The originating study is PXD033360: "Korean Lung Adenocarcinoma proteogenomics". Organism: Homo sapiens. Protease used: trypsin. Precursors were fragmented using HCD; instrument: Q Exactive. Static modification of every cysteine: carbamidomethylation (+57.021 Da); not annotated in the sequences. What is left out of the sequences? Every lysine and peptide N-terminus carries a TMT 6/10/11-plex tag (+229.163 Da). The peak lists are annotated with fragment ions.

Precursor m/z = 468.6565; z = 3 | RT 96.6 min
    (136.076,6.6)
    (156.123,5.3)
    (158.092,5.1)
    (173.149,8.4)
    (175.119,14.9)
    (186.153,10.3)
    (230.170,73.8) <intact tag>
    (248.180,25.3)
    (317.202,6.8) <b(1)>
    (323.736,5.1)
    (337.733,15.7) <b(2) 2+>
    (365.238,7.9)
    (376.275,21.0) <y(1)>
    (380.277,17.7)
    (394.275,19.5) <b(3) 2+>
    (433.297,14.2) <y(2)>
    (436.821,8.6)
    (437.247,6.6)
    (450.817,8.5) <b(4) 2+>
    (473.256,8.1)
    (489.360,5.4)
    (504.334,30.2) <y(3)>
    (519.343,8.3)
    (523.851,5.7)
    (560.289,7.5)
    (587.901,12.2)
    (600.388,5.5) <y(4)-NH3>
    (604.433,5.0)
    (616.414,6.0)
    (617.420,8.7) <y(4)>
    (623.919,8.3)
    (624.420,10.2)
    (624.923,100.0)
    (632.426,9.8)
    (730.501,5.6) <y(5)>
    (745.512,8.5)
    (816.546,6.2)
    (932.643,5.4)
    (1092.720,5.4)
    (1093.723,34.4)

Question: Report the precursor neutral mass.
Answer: The expression (m/z − 1.00728) × 3 evaluates to 1402.948 Da.

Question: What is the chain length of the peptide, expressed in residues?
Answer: The peptide is 7 residues long.

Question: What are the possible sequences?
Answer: SKLIAGK
Probability correct: 0.99

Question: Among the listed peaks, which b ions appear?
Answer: b1, b2, b3 and b4.